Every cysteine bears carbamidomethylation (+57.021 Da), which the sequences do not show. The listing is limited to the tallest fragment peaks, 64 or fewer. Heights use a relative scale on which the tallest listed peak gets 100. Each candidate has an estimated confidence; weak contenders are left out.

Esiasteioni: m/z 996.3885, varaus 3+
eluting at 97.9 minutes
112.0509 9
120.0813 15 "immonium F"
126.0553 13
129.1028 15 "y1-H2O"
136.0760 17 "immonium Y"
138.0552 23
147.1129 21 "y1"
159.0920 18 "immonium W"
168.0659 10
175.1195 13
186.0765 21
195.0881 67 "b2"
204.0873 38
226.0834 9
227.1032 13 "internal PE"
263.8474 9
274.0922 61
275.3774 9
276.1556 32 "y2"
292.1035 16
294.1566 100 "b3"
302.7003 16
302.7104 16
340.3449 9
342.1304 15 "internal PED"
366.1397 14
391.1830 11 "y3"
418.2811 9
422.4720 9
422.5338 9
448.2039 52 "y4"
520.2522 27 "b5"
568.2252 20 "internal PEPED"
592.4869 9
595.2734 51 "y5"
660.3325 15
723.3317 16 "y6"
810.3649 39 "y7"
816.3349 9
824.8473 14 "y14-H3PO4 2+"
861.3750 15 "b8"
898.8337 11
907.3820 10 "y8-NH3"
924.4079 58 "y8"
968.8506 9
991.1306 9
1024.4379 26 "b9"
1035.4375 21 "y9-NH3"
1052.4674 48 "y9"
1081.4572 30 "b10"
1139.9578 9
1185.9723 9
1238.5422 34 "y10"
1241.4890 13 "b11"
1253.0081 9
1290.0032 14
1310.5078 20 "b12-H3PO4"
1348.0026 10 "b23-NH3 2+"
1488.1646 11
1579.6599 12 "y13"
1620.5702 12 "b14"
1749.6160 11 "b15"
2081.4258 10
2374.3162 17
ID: GHVPEPEDYGCS(ph)PDEWQNSQFGDEK - 99%
PTMs: phosphorylation on S12 | Formula: C124H172N33O50PS | Theoretical neutral mass: 2986.1389 Da | Error: +1.6 ppm | From protein: Phospholipid-transporting ATPase IA (ATP8A1, Q9Y2Q0) | Species: Homo sapiens | Residues the ladder does not order: G1-H2, P4-E5, P6-D8, P13-D14

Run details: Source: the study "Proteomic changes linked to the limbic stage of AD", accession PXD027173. This sample is of Homo sapiens origin. Sample details: material: brain tissue, hippocampal formation; clinical group: Alzheimer's disease (Braak stage III-IV); extract: Fe(III)-IMAC phosphopeptide enrichment. Proteolytic enzyme: trypsin. Recorded with HCD fragmentation (instrument: Q Exactive HF).